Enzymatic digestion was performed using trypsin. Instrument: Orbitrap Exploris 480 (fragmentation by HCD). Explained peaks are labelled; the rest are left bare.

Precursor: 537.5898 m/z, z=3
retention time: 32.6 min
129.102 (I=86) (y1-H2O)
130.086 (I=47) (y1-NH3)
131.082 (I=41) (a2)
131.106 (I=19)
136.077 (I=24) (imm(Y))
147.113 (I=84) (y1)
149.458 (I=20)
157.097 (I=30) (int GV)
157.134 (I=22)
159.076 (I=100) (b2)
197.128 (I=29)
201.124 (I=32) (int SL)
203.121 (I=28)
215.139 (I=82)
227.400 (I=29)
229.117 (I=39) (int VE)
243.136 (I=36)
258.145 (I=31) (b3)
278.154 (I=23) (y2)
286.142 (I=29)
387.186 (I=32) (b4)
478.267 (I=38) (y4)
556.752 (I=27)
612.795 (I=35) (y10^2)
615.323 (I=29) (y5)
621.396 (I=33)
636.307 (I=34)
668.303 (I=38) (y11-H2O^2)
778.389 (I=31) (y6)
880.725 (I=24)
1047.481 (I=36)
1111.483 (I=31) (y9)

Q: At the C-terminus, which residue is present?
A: K, that is, lysine.

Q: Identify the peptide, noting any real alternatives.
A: {"TGVELADM(+15.99)YHSLMK": "very strong, 99%"}

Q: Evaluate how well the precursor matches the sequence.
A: Error in ppm: -0.3 (calculated m/z 537.5899).

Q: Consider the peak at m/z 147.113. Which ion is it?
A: m/z: 147.113 | Ion: y1 | Description: the last residue (K), charge 1+